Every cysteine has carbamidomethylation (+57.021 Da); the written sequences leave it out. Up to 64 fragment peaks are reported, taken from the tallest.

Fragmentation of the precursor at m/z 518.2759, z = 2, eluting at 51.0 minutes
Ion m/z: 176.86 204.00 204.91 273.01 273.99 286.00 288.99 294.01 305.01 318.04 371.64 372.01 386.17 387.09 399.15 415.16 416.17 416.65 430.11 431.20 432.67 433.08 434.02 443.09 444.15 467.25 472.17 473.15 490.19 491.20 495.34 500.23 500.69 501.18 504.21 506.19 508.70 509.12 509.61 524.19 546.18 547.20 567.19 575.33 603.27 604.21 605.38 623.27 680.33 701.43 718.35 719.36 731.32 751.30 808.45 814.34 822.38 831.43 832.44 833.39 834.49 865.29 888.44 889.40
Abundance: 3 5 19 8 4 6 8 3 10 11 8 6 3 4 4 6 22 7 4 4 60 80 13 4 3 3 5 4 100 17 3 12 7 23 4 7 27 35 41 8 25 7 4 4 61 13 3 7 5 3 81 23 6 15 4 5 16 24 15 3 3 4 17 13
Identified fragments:
- y5, 490.19
- y7, 718.35
- y4 or b4, 433.08
- y6, 603.27
- precursor-18^2, 509.61
- b5, 546.18
- y8, 831.43
- y7 M+1, 719.36
- y4-17 or y8^2, 416.17
- b2, 204.91
- y5 M+1, 491.20
- y9, 888.44
- b9, 889.40
- y6 M+1, 604.21
- b3, 318.04
- y3, 305.01
- b5 M+1, 547.20
- b7, 731.32
- y5-18, 472.17
- y2, 204.00
Match: FGLDIGQTGK, moderate, 65%; FGIDIGQTGK, very weak, 30%
The I/L forms fit the peaks equally well.

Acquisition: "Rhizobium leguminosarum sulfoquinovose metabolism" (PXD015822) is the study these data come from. The sample originates from Rhizobium cf. leguminosarum. Conditions of this sample: material: whole cell lysate; treatment: sulfoquinovose. Enzyme used for proteolysis: trypsin. Instrument: LTQ Orbitrap Elite; fragmentation: CID. Fragments were measured at unit resolution, so match them within 0.5 m/z.